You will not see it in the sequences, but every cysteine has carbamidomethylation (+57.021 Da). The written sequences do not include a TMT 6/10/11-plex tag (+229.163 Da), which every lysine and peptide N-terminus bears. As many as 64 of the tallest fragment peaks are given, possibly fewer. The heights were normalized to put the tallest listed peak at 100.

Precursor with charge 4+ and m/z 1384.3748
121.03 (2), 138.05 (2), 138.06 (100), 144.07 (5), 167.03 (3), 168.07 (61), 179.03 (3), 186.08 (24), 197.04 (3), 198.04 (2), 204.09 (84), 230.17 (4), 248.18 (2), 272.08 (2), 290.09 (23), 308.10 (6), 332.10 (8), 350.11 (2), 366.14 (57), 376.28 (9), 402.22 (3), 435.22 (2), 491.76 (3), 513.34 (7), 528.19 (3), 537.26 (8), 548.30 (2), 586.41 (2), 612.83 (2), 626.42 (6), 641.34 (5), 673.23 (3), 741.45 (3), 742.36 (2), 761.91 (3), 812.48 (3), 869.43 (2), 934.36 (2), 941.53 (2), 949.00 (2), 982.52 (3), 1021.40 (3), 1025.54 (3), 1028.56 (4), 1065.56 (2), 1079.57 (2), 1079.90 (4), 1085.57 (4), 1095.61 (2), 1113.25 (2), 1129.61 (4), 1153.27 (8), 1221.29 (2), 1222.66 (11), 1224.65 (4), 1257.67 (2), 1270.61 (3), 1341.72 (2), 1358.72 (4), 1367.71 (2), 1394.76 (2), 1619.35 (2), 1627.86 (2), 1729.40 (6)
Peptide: GDTHTQILEGLQFN[Glycan:HexNAc5Hex4NeuGc2]LTQTSEADIHK picked at isotope +2 - 0.90
Chemical formula: C222[13C]8H369N43[15N]2O110 | Monoisotopic mass: 5531.4873 Da | Share of listed intensity explained: 85% | Bond coverage: 18 of 24 | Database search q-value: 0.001 | Precursor neutral mass: 5533.470 Da (M+2 peak)
Explained peaks: HexNAc fragment 138.06, HexNAc fragment 144.07, HexNAc-2H2O 168.07, HexNAc-H2O 186.08, HexNAc 204.09, tag ion 230.17, NeuGc-H2O 290.09, NeuGc 308.10, HexHexNAc 366.14, y1 376.28, b2 402.22, b6(2+) 435.22, b7(2+) 491.76, y2 513.34, Hex2HexNAc 528.19, b8(2+) 548.30, b9(2+) 612.83, y3 626.42, b10(2+) 641.34, y4 741.45, b12(2+) 761.91, y5 812.48, b6 869.43, y6 941.53, b15(2+) 949.00, b7 982.52, y7 1028.56, Y0(3+) 1085.57, b8 1095.61, y8 1129.61, Y1(3+) 1153.27, b9 1224.65, y9 1257.67, y10 1358.72, b11 1394.76, Y0(2+) 1627.86, Y1(2+) 1729.40

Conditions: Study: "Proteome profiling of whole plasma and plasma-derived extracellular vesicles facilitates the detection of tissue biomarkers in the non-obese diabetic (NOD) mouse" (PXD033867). The sample comes from Mus musculus. Sample details: strain: NOD; fraction: HiRIEF fraction 02. Proteolysis was carried out with trypsin. Peptides were fragmented with HCD and the spectra were recorded on Q Exactive HF.